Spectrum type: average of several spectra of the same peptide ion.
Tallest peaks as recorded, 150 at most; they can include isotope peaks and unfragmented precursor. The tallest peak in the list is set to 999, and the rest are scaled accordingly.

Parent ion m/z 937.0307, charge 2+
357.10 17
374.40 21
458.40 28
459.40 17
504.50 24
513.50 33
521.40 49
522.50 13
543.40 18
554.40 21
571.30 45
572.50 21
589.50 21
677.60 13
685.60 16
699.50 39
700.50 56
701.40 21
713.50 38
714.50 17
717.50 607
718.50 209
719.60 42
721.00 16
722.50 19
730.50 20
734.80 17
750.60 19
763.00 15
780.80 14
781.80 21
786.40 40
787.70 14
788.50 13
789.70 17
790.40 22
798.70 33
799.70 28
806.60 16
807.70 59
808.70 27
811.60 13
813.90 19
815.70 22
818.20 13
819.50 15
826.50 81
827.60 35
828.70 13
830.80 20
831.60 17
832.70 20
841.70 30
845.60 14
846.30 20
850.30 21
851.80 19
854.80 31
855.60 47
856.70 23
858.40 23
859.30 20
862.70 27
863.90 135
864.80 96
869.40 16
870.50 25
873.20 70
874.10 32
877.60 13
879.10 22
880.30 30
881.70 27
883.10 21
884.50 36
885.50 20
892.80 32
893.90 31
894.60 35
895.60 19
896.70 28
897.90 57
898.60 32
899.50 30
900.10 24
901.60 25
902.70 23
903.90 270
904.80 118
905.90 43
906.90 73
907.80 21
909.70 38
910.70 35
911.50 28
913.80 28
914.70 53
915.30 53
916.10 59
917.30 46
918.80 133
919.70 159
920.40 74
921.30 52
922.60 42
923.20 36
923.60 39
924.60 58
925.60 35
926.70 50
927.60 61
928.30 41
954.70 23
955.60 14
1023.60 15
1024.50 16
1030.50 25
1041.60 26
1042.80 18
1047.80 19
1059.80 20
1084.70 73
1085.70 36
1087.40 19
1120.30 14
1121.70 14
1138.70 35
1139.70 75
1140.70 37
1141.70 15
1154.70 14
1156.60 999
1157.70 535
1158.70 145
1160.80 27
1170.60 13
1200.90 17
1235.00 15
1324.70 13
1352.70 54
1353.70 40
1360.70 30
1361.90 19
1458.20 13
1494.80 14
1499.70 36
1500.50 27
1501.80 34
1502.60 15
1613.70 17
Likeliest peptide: RKVESIIQSDPVFNLK
Match confidence: very strong
Matched intensity: 39%; Order not shown by the fragments: R1-E4, S5-I6, P11-V12, F13-L15
Peak assignments: 1156.60 b10, 717.50 y6, 1157.70 b10 13C, 718.50 y6 13C, 863.90 b15 2+, 826.50 b7, 1352.70 b12, 1353.70 b12 13C, 713.50 b6, 1138.70 b10-H2O, 827.60 b7 13C, 1360.70 y12, 1041.60 b9, 1030.50 y9-NH3, 954.70 b8, 714.50 b6 13C, 955.60 b8 13C

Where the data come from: organism=Rattus norvegicus. Peptides were fragmented with CID. MS2 resolution: low (0.5 m/z tolerance).